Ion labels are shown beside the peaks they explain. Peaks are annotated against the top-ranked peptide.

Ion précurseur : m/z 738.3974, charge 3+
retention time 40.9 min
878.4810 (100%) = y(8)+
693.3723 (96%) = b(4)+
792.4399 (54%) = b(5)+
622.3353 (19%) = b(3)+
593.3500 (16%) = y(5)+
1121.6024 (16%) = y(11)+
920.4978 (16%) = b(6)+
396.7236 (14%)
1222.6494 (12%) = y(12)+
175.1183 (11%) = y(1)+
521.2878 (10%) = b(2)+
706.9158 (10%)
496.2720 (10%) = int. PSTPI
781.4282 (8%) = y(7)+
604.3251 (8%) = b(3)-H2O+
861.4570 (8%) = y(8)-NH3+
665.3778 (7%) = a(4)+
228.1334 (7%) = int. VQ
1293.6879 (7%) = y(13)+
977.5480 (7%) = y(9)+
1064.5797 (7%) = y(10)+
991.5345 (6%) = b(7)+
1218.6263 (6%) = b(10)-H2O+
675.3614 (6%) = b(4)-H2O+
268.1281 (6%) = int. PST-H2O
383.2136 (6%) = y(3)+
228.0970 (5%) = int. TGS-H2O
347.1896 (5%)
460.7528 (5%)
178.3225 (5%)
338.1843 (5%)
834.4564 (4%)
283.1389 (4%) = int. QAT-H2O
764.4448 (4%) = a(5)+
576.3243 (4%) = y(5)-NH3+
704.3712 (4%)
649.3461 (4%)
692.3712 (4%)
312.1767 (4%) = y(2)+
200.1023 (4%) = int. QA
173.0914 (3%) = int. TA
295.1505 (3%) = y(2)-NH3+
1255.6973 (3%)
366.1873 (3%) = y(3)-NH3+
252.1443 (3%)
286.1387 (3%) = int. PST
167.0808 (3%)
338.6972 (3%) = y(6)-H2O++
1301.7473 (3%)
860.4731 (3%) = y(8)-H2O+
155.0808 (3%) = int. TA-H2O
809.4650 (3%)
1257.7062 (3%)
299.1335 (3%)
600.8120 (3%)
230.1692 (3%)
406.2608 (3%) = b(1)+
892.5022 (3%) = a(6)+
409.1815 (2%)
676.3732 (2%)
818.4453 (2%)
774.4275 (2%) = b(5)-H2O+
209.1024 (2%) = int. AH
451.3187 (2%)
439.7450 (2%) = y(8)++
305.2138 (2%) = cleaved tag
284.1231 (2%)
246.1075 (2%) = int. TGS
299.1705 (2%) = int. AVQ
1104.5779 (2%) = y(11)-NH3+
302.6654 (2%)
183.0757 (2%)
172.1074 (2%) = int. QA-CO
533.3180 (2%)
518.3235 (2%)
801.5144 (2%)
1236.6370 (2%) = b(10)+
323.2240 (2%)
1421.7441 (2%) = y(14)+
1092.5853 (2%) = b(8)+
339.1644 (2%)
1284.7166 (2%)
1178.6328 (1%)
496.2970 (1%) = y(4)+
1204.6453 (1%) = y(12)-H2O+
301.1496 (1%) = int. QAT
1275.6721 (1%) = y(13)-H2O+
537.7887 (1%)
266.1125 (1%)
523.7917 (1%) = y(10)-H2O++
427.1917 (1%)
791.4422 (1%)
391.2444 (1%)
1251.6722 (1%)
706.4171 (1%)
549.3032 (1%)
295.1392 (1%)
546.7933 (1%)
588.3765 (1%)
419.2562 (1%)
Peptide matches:
- (tmtpro)-TDTAVQATGSVPSTPIAHR (confidence 99%)
Modified residues: a TMTpro tag on the N-terminus
Formula: C88[13C]7H158N26[15N]2O32
Share of listed intensity explained: 81%
Bond coverage: 17 of 18
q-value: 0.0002
Protein: Nuclear distribution protein nudE homolog 1 (NDE1, Q9NXR1)
Protein's organism: Homo sapiens
Residues the ladder does not order: S13-T14

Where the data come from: Taxon: Homo sapiens. Sample conditions: strain: SK-N-BE(2)C; material: cells; medium: DMEM with 10% fetal bovine serum; mixed conditions: Regorafenib vs DMSO vehicle, DHODH shRNA knockdown vs LacZ control; fraction: fraction 7. The proteins had been digested by trypsin. Acquisition details: instrument Orbitrap Fusion Lumos, fragmentation HCD.